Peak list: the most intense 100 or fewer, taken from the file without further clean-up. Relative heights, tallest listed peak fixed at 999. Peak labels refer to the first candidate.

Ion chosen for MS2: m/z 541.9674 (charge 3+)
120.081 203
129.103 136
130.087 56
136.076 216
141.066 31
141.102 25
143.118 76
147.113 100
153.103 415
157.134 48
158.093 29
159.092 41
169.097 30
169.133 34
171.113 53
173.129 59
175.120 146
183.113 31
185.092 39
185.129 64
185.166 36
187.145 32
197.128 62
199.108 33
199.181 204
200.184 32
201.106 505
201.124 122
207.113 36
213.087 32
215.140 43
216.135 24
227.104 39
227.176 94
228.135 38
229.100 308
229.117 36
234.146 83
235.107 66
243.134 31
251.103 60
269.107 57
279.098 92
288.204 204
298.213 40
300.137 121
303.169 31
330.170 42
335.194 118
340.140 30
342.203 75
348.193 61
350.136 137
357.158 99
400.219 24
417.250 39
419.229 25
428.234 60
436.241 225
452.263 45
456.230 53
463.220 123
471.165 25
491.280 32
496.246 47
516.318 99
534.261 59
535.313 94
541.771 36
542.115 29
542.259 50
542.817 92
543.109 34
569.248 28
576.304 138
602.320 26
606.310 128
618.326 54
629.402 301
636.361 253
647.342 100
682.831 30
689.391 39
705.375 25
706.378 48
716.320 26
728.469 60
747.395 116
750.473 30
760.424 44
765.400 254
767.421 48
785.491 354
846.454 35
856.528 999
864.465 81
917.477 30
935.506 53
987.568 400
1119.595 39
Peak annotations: 147.113 -> y1 | 234.146 -> y2 | 335.194 -> y3 | 436.241 -> y4 | 535.313 -> y5 | 636.361 -> y6 | 765.400 -> y7 | 864.465 -> y8 | 935.506 -> y9 | 428.234 -> y12+++ | 227.176 -> b2 | 342.203 -> b3 | 576.304 -> b5 | 689.391 -> b6 | 760.424 -> b7 | 129.103 -> y1-H2O | 130.087 -> y1-NH3 | 216.135 -> y2-H2O | 747.395 -> y7-H2O | 846.454 -> y8-H2O | 199.181 -> a2 | 348.193 -> int(YAL) | 350.136 -> int(DYA) | 419.229 -> int(YALA) | 463.220 -> int(LDYA) | 136.076 -> immonium Y | 200.184 -> a2 iso1
ID: LLDYALAVETVTTSK - 0.99
Formula: C73H122N16O25; Precursor mass error: +2.3 ppm; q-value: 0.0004; From protein: ATP citrate synthase (acl1, A0A8S8ZNB4); Position in protein: 563-577; Organism: Sordaria macrospora; Order not shown by the fragments: Y4-A5

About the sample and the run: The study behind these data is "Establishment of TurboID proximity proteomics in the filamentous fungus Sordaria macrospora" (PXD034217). The sample derives from Sordaria macrospora. Conditions of this sample: material: mycelium; medium: Sordaria Westergaard's medium with 50 nM biotin and 40 mg/L arginine; time: 4 days growth; treatment: biotin boost 10 µM, 30 min; extract: biotin affinity purification (Strep-Tactin). Proteolysis: trypsin. Source instrument: Q Exactive HF. Fragment peaks have been charge-reduced to 1+ wherever their charge could be determined.